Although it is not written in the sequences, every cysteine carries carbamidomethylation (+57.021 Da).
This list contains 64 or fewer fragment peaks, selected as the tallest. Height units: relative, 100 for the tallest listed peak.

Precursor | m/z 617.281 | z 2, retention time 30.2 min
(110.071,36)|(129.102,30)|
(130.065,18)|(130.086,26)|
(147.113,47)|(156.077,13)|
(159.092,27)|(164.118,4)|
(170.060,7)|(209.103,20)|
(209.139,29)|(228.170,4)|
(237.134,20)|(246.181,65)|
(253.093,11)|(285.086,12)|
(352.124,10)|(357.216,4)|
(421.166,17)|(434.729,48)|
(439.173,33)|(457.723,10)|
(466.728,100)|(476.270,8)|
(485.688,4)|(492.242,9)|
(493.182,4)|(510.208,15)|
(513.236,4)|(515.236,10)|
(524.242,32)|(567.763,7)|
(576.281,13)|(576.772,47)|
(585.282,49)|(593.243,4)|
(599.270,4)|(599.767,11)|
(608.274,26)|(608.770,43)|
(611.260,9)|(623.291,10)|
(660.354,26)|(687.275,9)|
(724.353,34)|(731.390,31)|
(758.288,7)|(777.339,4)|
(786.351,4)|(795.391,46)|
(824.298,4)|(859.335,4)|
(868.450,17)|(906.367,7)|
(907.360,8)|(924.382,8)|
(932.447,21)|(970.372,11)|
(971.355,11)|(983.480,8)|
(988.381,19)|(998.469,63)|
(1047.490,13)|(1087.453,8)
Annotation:
  147.113 y(1)
  246.181 y(2)
  476.270 y(4)
  724.353 y(6)
  795.391 y(7)
  932.447 y(8)
  466.728 y(8)^2
  524.242 y(9)^2
  439.173 b(3)
  510.208 b(4)
  611.260 b(5)
  758.288 b(6)
  859.335 b(7)
  988.381 b(8)
  1087.453 b(9)
  129.102 y(1)-H2O
  130.086 y(1)-NH3
  228.170 y(2)-H2O
  357.216 y(3)-H2O
  660.354 y(6)-CH4SO
  731.390 y(7)-CH4SO
  868.450 y(8)-CH4SO
  434.729 y(8)-CH4SO^2
  457.723 y(8)-H2O^2
  983.480 y(9)-CH4SO
  492.242 y(9)-CH4SO^2
  515.236 y(9)-H2O^2
  421.166 b(3)-H2O
  593.243 b(5)-H2O
  924.382 b(8)-CH4SO
  970.372 b(8)-H2O
  485.688 b(8)-H2O^2
  585.282 parent-CH4SO^2
  608.274 parent-H2O^2
  608.770 parent-NH3^2
  209.103 int HA
  253.093 int DH
  110.071 imm(H)
  159.092 imm(W)
Peptide: WDHATM(+15.99)TEVK
Posterior probability: 0.99
Modified residues: oxidation on M6 | Monoisotopic mass: 1232.5496 Da | Share of listed intensity explained: 73% | Order taken from the database: none

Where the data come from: Taxon: Homo sapiens. Ions fragmented via HCD.